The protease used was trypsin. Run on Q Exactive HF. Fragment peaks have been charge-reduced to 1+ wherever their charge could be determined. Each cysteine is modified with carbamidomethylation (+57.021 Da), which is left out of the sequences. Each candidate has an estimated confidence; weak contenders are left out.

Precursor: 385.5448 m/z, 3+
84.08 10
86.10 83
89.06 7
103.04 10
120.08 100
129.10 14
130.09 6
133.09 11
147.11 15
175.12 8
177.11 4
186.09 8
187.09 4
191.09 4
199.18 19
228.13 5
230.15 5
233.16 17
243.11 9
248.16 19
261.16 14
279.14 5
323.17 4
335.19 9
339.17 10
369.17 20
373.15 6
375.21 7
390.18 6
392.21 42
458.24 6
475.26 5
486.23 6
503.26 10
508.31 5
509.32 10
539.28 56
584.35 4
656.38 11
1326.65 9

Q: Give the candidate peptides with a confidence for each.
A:
#1 FLNAGIFGSTK (confidence 99%)

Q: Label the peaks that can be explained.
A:
ion	m/z
y1	147.11
y2	248.16
y3	335.19
y4	392.21
y5	539.28
b2	261.16
b5	503.26
y1-H2O	129.10
y1-NH3	130.09
y2-H2O	230.15
b5-NH3	486.23
a2	233.16
a5	475.26
internal NA	186.09
internal LN	228.13
internal NAG	243.11
imm(K-NH3)	84.08
imm(L/I)	86.10
imm(F)	120.08

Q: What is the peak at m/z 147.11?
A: The annotation at m/z 147.11 is y1, which stands for the last residue (K), charge 1+.

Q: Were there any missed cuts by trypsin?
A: No, none.

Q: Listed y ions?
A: y1, y2, y3, y4 and y5.